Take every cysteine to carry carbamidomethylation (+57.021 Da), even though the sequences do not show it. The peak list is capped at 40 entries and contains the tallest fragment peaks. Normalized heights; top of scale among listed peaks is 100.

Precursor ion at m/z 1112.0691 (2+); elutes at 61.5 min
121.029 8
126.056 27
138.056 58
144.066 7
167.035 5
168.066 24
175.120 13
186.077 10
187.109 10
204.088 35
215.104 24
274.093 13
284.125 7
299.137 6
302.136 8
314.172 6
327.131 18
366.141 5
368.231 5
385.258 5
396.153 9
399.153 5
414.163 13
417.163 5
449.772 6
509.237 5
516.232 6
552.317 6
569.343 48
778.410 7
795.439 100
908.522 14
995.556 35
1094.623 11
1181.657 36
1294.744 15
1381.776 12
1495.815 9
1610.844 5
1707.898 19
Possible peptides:
1. FLHVVAGADTKGKGGGDPEDPR | highly likely, 90%
Molecular formula: C96H151N29O32
Monoisotopic mass: 2222.1080 Da
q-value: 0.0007
Organism: Equus caballus
Neutral mass: 2222.124 Da
Order taken from the database: F1-G14, E19-P21
Assignments: y1 (175.120); int(GGDP) (327.131); int(GDPE) (399.153); b14 (1381.776); b16 (1495.815); b17 (1610.844); b18 (1707.898)

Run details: The sample comes from Equus caballus. Sample conditions: material: synovial fluid; extract: ProteoMiner depleted. The digestion used trypsin. Acquired on Q Exactive.